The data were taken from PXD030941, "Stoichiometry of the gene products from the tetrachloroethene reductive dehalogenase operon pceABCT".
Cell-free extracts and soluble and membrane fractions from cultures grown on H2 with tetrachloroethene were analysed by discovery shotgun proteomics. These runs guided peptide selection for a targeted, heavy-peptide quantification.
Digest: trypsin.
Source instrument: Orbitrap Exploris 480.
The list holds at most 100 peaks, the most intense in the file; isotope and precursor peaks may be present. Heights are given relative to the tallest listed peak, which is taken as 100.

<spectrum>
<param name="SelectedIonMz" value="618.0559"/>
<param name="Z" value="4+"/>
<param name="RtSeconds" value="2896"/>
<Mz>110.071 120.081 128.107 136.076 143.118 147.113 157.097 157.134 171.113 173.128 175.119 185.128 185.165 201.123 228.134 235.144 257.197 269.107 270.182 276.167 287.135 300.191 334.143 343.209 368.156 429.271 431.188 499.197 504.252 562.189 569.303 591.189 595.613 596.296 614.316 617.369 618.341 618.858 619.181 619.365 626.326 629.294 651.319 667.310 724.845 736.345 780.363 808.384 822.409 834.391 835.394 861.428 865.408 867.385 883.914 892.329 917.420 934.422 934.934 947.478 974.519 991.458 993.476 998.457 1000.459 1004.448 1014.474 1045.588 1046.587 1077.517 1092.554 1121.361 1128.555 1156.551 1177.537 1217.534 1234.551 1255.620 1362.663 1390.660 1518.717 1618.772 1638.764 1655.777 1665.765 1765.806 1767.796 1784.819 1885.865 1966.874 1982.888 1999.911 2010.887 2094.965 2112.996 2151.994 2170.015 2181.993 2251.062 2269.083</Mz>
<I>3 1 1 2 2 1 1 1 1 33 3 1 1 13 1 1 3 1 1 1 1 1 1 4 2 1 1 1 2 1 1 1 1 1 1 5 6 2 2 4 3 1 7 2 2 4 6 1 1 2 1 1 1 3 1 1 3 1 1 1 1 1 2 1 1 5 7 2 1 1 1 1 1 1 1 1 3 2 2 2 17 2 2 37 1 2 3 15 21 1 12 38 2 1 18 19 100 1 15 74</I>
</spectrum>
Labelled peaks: 175.119 = y1 +R, 504.252 = y5, 651.319 = y6 +F, 780.363 = y7 +E, 917.420 = y8 +H, 1014.474 = y9 +P, 1177.537 = y10 +Y, 1518.717 = y13 +ANR, 1655.777 = y14 +H, 1784.819 = y15 +E, 595.613 = y15^3, 1885.865 = y16 +T, 629.294 = y16^3, 1999.911 = y17 +N, 1000.459 = y17^2, 2112.996 = y18 +L, 2170.015 = y19 +G, 2269.083 = y20 +V, 596.296 = y21^4 +L, 201.123 = b2 +SL, 300.191 = b3 +V, 1638.764 = y14-17, 1767.796 = y15-17, 883.914 = y15-18^2, 1982.888 = y17-17, 991.458 = y17-18^2, 2094.965 = y18-18, 2151.994 = y19-18, 2251.062 = y20-18, 173.128 = a2, 143.118 = int GL-28, 157.097 = int VG, 171.113 = int GL, 228.134 = int LN, 270.182 = int LVG, 368.156 = int TEH, 110.071 = H immonium, 120.081 = F immonium, 136.076 = Y immonium
Suggested sequence: SLVGLNTEHANRYPHEFSGGQR (0.99)
Mods: none
Elemental formula: C106H161N35O34
Calculated mass: 2468.1945 Da
Mass error: -0.0 ppm
Intensity explained: 83%
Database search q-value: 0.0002
Measured neutral mass: 2468.194 Da
Cleavage: one end was not made by the enzyme